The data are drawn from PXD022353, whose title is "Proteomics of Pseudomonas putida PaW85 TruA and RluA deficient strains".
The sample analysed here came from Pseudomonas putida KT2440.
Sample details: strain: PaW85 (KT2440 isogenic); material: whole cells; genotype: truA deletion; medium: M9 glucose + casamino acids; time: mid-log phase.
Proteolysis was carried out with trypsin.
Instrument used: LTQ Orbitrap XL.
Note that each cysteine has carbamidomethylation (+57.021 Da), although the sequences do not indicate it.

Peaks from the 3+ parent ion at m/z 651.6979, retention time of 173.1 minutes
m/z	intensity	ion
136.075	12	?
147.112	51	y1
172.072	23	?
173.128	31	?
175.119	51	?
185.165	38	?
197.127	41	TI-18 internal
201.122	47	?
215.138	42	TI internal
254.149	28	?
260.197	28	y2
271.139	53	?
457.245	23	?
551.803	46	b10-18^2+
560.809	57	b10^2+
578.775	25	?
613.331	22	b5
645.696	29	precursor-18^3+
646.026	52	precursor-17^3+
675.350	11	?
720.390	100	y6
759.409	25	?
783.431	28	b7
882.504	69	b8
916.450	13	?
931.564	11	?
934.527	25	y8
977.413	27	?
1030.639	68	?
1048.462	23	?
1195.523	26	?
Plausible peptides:
- LRDIDGIVHTIPFSEIK | near certain
Mods: none
Chemical formula: C89H145N23O26
Precursor mass error: -0.6 ppm
Explained intensity: 52%
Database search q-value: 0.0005
Organism: Pseudomonas putida
Measured neutral mass: 1952.072 Da